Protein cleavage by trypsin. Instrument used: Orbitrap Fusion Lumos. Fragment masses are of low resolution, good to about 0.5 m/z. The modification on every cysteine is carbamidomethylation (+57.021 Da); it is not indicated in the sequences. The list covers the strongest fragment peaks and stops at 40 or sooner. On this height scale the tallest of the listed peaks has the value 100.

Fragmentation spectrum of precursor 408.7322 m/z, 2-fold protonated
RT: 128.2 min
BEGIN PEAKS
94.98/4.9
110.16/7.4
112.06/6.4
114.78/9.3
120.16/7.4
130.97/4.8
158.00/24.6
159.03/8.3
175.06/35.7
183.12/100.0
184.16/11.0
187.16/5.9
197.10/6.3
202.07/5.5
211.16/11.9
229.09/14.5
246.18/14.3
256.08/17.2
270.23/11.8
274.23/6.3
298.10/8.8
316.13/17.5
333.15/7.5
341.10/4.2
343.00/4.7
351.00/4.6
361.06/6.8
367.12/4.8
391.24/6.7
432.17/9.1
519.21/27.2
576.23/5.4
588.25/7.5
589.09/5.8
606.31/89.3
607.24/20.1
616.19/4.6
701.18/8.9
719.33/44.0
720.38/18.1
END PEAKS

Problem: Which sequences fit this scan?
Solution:
  PLSSVSAR	0.99

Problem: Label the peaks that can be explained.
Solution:
183.12,a2
606.31,y6
719.33,y7
175.06,y1
519.21,y5
158.00,y1-NH3
607.24,y6 isotope
720.38,y7 isotope
316.13,y3-NH3
229.09,y2-NH3
246.18,y2
211.16,b2
270.23,a3
432.17,y4
298.10,b3
588.25,y6-H2O
333.15,y3
367.12,b4-H2O

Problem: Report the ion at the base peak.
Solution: m/z 183.12 represents a2, namely the first 2 residues (PL), charge 1+, minus CO.

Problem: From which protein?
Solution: Lactose operon repressor (lacI, P03023), residues 188 to 195 (shared; other genes: 1).